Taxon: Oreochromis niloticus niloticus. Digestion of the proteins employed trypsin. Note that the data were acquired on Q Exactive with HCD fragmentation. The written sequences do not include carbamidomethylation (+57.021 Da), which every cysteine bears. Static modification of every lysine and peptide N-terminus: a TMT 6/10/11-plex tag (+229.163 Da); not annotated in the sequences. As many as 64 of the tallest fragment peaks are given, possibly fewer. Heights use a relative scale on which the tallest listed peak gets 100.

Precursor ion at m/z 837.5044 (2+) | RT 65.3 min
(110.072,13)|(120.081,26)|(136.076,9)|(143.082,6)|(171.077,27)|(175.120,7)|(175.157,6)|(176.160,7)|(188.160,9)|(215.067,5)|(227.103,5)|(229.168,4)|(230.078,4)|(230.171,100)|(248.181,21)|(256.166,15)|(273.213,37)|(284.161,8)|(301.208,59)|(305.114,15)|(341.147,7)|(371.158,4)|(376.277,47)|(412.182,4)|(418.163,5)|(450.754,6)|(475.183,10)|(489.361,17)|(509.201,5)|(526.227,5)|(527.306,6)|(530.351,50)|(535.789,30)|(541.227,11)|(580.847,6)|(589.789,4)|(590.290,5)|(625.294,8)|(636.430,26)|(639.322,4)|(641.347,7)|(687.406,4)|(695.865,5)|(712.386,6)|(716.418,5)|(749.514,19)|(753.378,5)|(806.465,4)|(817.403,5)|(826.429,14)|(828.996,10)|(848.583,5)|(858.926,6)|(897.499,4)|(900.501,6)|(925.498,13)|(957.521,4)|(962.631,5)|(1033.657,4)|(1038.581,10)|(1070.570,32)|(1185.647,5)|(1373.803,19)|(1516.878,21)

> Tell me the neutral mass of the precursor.
That works out to 1672.994 Da: (m/z − 1.00728) × 2.

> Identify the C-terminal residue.
Lysine, K.

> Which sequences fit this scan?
{"APENANVIFLK": "99%"}

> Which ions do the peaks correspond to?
{"120.081": "imm. F", "230.171": "cleaved tag", "273.213": "a1", "301.208": "b1", "341.147": "int PEN", "376.277": "y1", "412.182": "int PENA", "489.361": "y2", "526.227": "int PENAN", "527.306": "b3", "625.294": "int PENANV", "636.430": "y3", "641.347": "b4", "687.406": "y10++", "712.386": "b5", "749.514": "y4", "826.429": "b6", "828.996": "parent-NH3++", "848.583": "y5", "897.499": "a7", "925.498": "b7", "962.631": "y6", "1033.657": "y7", "1038.581": "b8", "1185.647": "b9", "1373.803": "y10"}

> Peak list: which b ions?
b1, b3, b4, b5, b6, b7, b8 and b9.

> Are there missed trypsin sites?
No.

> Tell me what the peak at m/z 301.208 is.
The m/z 301.208 peak is b1, meaning the first residue (A), charge 1+.

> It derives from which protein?
Thioredoxin (LOC100692805, I3K547), residues 48 to 58.